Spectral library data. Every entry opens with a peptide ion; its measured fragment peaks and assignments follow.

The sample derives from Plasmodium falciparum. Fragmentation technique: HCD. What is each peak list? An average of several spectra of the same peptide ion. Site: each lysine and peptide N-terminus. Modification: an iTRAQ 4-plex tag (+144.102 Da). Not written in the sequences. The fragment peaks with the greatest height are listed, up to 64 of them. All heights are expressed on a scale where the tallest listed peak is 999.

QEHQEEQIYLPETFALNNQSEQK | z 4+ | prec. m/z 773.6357
101.07: 72 [Q immonium]
102.06: 66 [E immonium]
110.07: 108 [H immonium]
129.10: 60
130.09: 43
136.08: 255 [Y immonium]
143.12: 41
145.11: 89 [cleaved tag]
147.11: 67
171.11: 47
199.11: 113 [internal PE-CO]
212.07: 47
221.13: 45 [internal TF-CO]
226.08: 38
227.10: 247 [internal PE]
228.14: 57 [internal LN]
228.18: 48
229.09: 63 [internal NN]
249.12: 53 [internal TF]
249.16: 44
284.13: 46
291.22: 424 [y1]
310.14: 417 [internal PET-H2O]
328.15: 245 [internal PET]
334.17: 57 [b4++]
398.69: 105 [b5++]
401.27: 65 [y2-H2O]
402.25: 147 [y2-NH3]
405.26: 44
419.28: 140 [y2]
457.21: 41
463.21: 153 [b6++]
471.73: 110
513.24: 97
518.73: 56 [b7-NH3++]
526.24: 38
526.74: 44
527.24: 999 [b7++]
530.31: 76 [y3-H2O]
546.26: 61 [internal PETFA]
548.32: 103 [y3]
569.79: 122
583.79: 581 [b8++]
635.35: 310 [y4]
651.32: 76
665.32: 314 [b9++]
667.33: 78 [b4]
721.86: 105 [b10++]
746.39: 63 [y5-NH3]
763.41: 61 [y5]
796.37: 57 [b5]
860.43: 39 [y6-NH3]
876.43: 52 [b13-H2O++]
877.45: 104 [y6]
925.42: 84 [b6]
972.02: 58
974.47: 80 [y7-NH3]
991.50: 127 [y7]
1053.48: 136 [b7]
1087.56: 37 [y8-NH3]
1104.58: 44 [y8]
1166.56: 103 [b8]
1329.63: 89 [b9]
1442.71: 98 [b10]
Match confidence: 99%